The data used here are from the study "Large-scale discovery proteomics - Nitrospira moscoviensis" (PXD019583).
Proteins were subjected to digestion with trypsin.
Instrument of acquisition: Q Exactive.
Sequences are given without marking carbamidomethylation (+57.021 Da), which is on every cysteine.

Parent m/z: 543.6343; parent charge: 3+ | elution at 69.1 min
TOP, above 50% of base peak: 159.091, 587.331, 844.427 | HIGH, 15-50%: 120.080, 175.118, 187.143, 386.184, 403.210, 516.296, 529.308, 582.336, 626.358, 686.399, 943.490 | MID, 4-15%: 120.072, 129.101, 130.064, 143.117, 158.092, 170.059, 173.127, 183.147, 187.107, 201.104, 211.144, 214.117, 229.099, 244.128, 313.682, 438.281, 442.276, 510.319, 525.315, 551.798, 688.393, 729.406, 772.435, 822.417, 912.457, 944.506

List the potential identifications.
#1 RLPASGFDVVALPMR: secure, 99%

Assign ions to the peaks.
120.080 → immonium F
158.092 → y1-NH3
175.118 → y1
183.147 → int. LP-CO
201.104 → int. PM-CO
211.144 → int. LP
229.099 → int. PM
386.184 → y3-NH3
403.210 → y3
438.281 → b4
516.296 → y4
525.315 → b5
582.336 → b6
587.331 → y5
686.399 → y6
729.406 → b7
844.427 → b8
943.490 → b9

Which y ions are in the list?
y1, y3, y4, y5 and y6.

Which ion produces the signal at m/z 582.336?
The peak at m/z 582.336 belongs to b6, i.e. the first 6 residues (RLPASG), charge 1+.

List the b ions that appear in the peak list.
b4, b5, b6, b7, b8 and b9.

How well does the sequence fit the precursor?
The error is -3.5 ppm relative to the theoretical m/z of 543.6362.